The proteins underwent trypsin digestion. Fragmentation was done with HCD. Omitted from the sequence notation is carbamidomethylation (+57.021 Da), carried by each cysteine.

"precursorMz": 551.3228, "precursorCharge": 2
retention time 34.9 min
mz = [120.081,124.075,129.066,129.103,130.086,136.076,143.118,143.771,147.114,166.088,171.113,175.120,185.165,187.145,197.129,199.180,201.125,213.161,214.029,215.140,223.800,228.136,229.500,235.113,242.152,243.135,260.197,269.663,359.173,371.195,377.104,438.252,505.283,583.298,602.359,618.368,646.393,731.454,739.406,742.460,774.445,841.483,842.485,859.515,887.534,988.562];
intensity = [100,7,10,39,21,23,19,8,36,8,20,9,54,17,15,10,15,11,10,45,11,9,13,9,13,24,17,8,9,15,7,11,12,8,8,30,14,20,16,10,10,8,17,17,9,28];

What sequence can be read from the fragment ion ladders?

The 2+ precursor at m/z 551.3228 corresponds to a neutral mass of 1100.631 Da.

y series, C-terminal residue first, counted from water plus a proton (19.018):
y1 147.114: +128.096 = K
y2 260.197: +113.083 = L/I
y4 505.283: +245.086 = a gap consistent with M + N
y5 618.368: +113.085 = L/I
y6 731.454: +113.086 = L/I
y7 859.515: +128.061 = Q
y8 988.562: +129.047 = E
Taking the last y ion from MH+ leaves 113.08 = L/I

b series, read from the N-terminus, beginning at a proton (1.007):
b2 243.135: +242.128 = a gap consistent with E + L/I, or K + N
b3 371.195: +128.060 = Q

These steps get as far as LEQLL(245.086 Da)LK, leaving the gaps open. L is written for L/I.

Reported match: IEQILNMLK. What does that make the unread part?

The gap of 245.086 is NM, calculated 245.083.
Its calculated mass is 1100.626 Da, and the precursor gives 1100.631.

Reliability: almost certain
Peak identities:
ion	m/z
y1-H2O	129.10
y1-NH3	130.09
y1	147.11
a2	215.14
b2	243.14
y2	260.20
b3	371.20
y4	505.28
y5	618.37
y6	731.45
y7-NH3	842.49
y7	859.52
y8	988.56